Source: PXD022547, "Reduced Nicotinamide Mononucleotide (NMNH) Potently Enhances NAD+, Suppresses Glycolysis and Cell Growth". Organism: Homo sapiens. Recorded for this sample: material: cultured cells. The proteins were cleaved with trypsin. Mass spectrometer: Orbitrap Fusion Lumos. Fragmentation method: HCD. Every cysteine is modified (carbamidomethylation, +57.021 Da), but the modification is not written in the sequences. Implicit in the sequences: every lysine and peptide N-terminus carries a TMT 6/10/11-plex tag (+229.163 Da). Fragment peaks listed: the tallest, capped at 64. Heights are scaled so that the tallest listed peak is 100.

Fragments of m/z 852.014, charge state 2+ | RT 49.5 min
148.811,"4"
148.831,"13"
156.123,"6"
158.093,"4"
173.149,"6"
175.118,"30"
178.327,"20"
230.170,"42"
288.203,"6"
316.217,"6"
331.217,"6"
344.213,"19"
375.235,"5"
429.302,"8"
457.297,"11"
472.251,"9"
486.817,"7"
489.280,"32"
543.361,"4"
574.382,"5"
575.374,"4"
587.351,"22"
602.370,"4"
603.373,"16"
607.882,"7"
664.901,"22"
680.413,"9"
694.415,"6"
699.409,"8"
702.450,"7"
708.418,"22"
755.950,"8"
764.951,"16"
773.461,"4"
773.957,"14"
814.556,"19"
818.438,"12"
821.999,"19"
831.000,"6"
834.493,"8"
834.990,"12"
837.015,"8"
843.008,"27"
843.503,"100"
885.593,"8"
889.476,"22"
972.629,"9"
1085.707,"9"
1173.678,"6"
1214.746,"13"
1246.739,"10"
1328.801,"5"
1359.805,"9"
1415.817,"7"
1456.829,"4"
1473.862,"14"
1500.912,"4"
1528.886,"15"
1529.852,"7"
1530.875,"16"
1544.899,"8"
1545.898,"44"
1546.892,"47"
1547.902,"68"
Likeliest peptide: NLKASLENSLR
How sure: near certain, 99%
Modifications: only the fixed ones
Elemental formula: C68[13C]8H133N19[15N]2O22
Intensity explained: 55%
Source protein: Keratin, type I cytoskeletal 18 (KRT18, P05783)
Residues: 315-325
Species: Homo sapiens
Measured neutral mass: 1702.013 Da
Matched peaks: y1-NH3 158.093, y1 175.118, intact tag 230.170, y2 288.203, a1 316.217, b1 344.213, y3 375.235, a2 429.302, b2 457.297, y4-NH3 472.251, b5++ 486.817, y4 489.280, b6++ 543.361, b7++ 607.882, b8++ 664.901, y10++ 680.413, b9-H2O++ 699.409, b9++ 708.418, b10-H2O++ 755.950, b10++ 764.951, b3 814.556, y7 818.438, parent-H2O++ 843.008, parent-NH3++ 843.503, b4 885.593, y8 889.476, b5 972.629, b6 1085.707, b7 1214.746, y9 1246.739, b8 1328.801, y10 1359.805, b9 1415.817